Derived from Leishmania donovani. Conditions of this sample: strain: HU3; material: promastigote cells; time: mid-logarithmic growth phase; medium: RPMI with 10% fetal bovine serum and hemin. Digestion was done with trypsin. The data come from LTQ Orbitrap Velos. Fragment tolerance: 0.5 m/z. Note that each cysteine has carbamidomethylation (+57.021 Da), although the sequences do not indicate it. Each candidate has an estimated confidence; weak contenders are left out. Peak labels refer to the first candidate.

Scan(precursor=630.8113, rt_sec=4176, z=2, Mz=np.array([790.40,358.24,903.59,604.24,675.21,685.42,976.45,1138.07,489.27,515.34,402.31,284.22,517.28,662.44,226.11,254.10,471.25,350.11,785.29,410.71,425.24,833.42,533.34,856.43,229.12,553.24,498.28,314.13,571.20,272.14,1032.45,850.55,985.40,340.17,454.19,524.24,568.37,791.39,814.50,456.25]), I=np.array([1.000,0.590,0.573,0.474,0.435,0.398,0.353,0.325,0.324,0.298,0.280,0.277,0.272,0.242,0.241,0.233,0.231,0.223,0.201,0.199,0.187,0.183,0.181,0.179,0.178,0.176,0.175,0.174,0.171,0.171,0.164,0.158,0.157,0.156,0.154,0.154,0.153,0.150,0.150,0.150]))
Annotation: [(489.27, "y5"), (604.24, "y6"), (675.21, "y7"), (790.40, "y8"), (903.59, "y9"), (1032.45, "y10"), (229.12, "b2"), (358.24, "b3"), (471.25, "b4"), (340.17, "b3-H2O"), (454.19, "b4-NH3"), (568.37, "b5-H2O"), (791.39, "y8 13C")]
Peptide: LDELDADTAAAR
Assignment confidence: almost certain, 99%
Chemical formula: C51H85N15O22 | Precursor mass error: +6.9 ppm | Intensity explained: 44% | Bonds covered: 6 of 11 | Measured neutral mass: 1259.608 Da | Residues whose order the peaks leave open: L1-D2, T8-R12